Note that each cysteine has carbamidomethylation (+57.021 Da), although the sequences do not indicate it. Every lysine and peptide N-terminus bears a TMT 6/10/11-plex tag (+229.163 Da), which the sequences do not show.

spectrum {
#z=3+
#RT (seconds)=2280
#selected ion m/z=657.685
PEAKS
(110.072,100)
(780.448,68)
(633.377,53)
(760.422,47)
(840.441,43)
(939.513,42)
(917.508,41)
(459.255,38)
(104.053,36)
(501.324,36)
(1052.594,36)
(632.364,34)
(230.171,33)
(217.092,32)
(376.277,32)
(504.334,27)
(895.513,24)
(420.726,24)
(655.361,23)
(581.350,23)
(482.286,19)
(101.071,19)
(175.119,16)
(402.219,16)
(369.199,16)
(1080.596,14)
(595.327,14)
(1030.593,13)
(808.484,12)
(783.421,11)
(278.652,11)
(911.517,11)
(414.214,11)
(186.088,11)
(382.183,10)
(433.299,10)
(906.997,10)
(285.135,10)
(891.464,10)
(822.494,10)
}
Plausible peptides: {"VTAMQMGQSNLVLGHR": 0.90}
Modifications: only the fixed ones; Molecular formula: C80[13C]4H144N25[15N]O24S2; Theoretical neutral mass: 1970.0393 Da; Explained intensity: 42%; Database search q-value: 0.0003; Protein match: Nuclear pore membrane glycoprotein 210 (Nup210, P11654); Neutral mass: 1970.033 Da; Residues the ladder does not order: V1-A3, G7-Q8, N10-L11, G14-H15
Fragment ions:
- y1, 175.119
- y3, 369.199
- y4, 482.286
- y5, 581.350
- y7, 808.484
- y8, 895.513
- y10, 1080.596
- b3, 501.324
- b4, 632.364
- b5, 760.422
- b6, 891.464
- imm Q, 101.071
- imm M, 104.053
- imm H, 110.072
- tag ion, 230.171
Probable second peptide in the scan: GDGPVQGVIHFEQK [z=3] - y1 376.277, b2 402.219, y2 504.334, y3 633.377, b5 655.361, y4 780.448, b6 783.421, b7 840.441, y5 917.508, b8 939.513, y6 1030.593, b9 1052.594

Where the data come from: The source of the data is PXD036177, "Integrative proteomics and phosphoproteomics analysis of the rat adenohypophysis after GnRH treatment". Sample from Rattus norvegicus. Conditions of this sample: material: adenohypophysis; multiplexed conditions: negative control and GnRH (gonadorelin) treated. Proteins were cut into peptides with trypsin. These are HCD spectra acquired on Q Exactive HF.